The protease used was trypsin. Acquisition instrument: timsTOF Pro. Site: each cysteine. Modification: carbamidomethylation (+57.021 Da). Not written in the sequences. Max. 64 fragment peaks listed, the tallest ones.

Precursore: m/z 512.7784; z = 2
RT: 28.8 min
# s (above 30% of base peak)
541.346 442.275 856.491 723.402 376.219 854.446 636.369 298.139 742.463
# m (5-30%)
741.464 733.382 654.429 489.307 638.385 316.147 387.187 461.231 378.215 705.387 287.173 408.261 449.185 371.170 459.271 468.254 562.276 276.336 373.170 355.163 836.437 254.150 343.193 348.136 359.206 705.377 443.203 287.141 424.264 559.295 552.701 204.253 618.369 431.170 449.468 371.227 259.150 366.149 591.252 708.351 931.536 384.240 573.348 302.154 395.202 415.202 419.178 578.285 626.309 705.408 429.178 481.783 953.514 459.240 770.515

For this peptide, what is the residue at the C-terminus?
Residue: lysine (K).

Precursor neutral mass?
A neutral mass of 1023.542 Da follows from (m/z − 1.00728) × 2.

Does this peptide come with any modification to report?
None.

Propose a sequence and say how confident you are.
1. AVMSFLTQK, 99%

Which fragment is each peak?
y3 (376.219), y4 (489.307), y5 (636.369), y6 (723.402), y7 (854.446), y8 (953.514), b3 (302.154), y5-H2O (618.369), y6-H2O (705.387), y7-H2O (836.437), y8-H2O²⁺ (468.254), int. MSF-H2O (348.136), int. MSF (366.149)

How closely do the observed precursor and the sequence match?
Referenced to the computed m/z of 512.7784, the error is -0.1 ppm.